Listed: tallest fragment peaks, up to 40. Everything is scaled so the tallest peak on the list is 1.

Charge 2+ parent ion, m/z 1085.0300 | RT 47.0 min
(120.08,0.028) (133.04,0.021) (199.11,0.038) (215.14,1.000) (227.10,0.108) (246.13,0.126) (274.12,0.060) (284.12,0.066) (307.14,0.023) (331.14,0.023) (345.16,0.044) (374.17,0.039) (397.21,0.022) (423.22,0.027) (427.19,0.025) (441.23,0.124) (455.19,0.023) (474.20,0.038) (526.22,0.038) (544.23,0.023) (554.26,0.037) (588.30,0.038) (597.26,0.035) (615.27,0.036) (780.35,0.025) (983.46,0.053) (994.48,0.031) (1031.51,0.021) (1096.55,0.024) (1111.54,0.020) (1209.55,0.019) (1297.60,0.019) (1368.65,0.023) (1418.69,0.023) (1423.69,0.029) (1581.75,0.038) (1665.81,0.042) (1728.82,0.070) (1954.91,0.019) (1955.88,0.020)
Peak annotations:
215.14: y2+ +PV
441.23: y4+ +PE
588.30: y5+ +F
994.48: y8+ +KDY
1423.69: y12+
1418.69: b15+
1581.75: b16+ +Y
1728.82: b17+ +F
1954.91: b19+ +PE
423.22: y4-H2O+
544.23: b7-H2O+
615.27: b8-H2O+
199.11: int(PE-CO)
227.10: int(PE)
246.13: int(C[+57.0215]L-CO)
274.12: int(C[+57.0215]L)
331.14: int(LGC[+57.0215])
374.17: int(FPE)
554.26: int(KDYF)
120.08: immonium F
133.04: immonium C(cam)
Top hit: STSGGTAALGC[+57.0215]LVKDYFPEPV [90%]
Mods: carbamidomethylation on C11
Elemental formula: C96H149N23O32S
Monoisotopic mass: 2168.0460 Da
Mass error: -0.2 ppm
Cleavages seen: 6 of 20
Stretches of unproven order: S1-L9, G10-V13, K14-D15, P18-E19, P20-V21

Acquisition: Sampled organism(s): Homo sapiens. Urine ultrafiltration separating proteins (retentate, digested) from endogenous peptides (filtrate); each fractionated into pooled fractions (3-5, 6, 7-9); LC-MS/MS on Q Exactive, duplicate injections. Recorded for this sample: material: urine; clinical group: healthy; extract: protein fraction (ultrafiltration retentate, digested); fraction: fraction 3-5; method: LC-MS/MS, Q Exactive. Precursor fragmentation: HCD.